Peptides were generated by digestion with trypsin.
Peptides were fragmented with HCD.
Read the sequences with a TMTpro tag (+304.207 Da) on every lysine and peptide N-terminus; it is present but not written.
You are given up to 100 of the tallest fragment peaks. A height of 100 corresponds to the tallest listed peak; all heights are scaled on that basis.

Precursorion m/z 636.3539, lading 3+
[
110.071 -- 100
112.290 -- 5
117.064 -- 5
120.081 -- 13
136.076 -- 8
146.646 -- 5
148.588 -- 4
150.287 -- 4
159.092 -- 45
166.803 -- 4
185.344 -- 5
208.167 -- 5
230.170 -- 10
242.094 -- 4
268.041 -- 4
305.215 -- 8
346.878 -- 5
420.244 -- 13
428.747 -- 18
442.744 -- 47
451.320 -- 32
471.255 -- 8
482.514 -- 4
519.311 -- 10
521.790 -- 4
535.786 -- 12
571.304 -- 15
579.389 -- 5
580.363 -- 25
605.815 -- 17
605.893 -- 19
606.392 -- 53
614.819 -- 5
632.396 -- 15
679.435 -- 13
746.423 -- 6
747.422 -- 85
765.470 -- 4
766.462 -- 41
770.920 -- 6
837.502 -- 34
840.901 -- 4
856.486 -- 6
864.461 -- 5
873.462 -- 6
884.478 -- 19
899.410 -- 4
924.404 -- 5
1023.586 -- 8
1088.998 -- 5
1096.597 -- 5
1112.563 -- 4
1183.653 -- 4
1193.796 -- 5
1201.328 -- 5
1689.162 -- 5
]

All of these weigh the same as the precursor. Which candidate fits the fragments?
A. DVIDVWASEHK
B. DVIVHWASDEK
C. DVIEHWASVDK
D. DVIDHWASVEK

D
The matched b and y ions number 5 for A, 5 for B, 4 for C and 15 for D.

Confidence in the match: firm
Fragment matches: 451.320: y1 | 580.363: y2 | 679.435: y3 | 766.462: y4 | 837.502: y5 | 1023.586: y6 | 420.244: b1 | 519.311: b2 | 632.396: b3 | 747.422: b4 | 884.478: b5 | 442.744: b5^2 | 535.786: b6^2 | 571.304: b7^2 | 614.819: b8^2 | 605.815: b8-H2O^2 | 856.486: a5 | 110.071: immonium H | 159.092: immonium W | 305.215: whole tag